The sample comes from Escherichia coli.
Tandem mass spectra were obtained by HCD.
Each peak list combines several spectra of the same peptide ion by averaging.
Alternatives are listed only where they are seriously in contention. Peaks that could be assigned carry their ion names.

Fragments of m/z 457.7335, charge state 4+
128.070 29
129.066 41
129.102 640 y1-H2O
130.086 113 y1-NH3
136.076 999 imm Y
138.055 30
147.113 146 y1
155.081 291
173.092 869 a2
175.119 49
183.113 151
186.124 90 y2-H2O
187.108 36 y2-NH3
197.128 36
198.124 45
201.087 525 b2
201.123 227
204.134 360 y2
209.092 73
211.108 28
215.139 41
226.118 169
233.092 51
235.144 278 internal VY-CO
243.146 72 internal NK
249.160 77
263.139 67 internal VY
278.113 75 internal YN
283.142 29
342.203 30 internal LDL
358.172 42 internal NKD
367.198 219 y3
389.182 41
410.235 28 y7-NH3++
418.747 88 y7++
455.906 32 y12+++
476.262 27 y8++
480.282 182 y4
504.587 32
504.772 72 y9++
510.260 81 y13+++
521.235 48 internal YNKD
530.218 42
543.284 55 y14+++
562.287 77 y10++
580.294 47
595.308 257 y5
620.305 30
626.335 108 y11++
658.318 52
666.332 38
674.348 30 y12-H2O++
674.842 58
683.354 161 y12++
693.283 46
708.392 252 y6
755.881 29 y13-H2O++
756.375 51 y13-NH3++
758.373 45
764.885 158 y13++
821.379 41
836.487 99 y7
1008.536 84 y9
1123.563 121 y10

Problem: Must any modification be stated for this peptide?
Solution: Yes. To report: deamidation on N9.

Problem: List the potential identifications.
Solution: AEVYNKDGN[+0.9840]KLDLYGK (99%)

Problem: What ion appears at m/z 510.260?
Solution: The signal at m/z 510.260 is annotated y13+++: the last 13 residues (YNKDGNKLDLYGK), charge 3+.